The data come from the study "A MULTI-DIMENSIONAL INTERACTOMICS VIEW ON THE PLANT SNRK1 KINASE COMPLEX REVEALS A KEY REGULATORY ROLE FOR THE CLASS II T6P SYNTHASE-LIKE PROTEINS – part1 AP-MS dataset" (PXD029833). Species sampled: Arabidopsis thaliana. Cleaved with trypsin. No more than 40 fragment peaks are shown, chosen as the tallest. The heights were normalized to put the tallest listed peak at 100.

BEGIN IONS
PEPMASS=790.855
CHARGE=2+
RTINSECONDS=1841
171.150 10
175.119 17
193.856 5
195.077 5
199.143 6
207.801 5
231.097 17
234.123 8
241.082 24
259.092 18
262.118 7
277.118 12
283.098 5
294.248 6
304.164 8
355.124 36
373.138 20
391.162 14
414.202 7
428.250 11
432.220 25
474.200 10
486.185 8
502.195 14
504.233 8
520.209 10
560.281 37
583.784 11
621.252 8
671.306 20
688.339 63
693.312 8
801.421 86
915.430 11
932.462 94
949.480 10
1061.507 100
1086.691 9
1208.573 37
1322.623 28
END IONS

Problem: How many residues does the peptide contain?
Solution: The peptide has 12 residues.

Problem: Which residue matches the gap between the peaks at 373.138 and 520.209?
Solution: The gap equals 147.071 and corresponds to phenylalanine (F), which has a residue mass of 147.068.

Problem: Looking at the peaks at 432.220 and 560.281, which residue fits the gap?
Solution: The gap comes to 128.061. The residue that fits is glutamine (Q), residue mass 128.059.

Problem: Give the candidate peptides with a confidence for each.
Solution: EENFEMLQQQER
Assignment confidence: 0.99

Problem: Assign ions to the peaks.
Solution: y1+ (175.119), a2+ (231.097), int(NF-CO) (234.123), b2-H2O+ (241.082), b2+ (259.092), int(NF) (262.118), int(FE) (277.118), y2+ (304.164), b3-H2O+ (355.124), b3+ (373.138), int(ENF) (391.162), y3-H2O+ (414.202), y3+ (432.220), b4-H2O+ (502.195), b4+ (520.209), y4+ (560.281), y5-NH3+ (671.306), y5+ (688.339), y6+ (801.421), y7-NH3+ (915.430), y7+ (932.462), y8+ (1061.507), y9+ (1208.573), y10+ (1322.623)

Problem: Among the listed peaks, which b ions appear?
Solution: b2, b3 and b4.

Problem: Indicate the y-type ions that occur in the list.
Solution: y1, y2, y3, y4, y5, y6, y7, y8, y9 and y10.